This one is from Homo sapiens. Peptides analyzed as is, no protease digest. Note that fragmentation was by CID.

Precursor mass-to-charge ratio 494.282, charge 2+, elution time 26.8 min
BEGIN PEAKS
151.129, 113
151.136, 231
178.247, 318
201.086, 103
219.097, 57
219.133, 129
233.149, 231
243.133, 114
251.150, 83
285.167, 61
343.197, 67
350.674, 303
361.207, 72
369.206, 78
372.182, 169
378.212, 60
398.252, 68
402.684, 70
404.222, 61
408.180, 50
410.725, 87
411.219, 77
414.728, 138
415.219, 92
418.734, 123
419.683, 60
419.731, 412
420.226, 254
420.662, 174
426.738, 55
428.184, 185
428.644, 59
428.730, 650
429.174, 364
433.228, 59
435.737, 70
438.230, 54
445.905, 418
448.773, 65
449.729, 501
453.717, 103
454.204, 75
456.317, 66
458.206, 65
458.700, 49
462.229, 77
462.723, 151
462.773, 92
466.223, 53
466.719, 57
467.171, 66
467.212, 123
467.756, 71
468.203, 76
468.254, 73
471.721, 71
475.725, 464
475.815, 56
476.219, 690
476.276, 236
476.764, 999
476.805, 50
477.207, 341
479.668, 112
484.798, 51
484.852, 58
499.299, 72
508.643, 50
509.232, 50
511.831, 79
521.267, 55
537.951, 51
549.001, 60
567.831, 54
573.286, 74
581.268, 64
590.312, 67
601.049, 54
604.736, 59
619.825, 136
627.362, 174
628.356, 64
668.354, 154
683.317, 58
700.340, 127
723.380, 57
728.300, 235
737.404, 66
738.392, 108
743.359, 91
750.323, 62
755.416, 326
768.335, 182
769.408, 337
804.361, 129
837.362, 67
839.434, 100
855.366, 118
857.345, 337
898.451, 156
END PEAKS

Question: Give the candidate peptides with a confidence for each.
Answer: QRITGAQTL - 0.99

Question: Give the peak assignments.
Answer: 233.149 -> y2; 285.167 -> b2; 343.197 -> y3-H2O; 361.207 -> y3; 369.206 -> b7-H2O²⁺; 378.212 -> b7²⁺; 398.252 -> b3; 415.219 -> y4-NH3; 419.731 -> b8-H2O²⁺; 420.226 -> b8-NH3²⁺; 499.299 -> b4; 573.286 -> y6-NH3; 590.312 -> y6; 627.362 -> b6; 737.404 -> b7-H2O; 738.392 -> b7-NH3; 755.416 -> b7; 839.434 -> b8-NH3

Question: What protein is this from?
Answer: Volume-regulated anion channel subunit LRRC8D (LRRC8D, Q7L1W4), residues 226 to 234.

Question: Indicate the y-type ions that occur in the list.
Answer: y2, y3 and y6.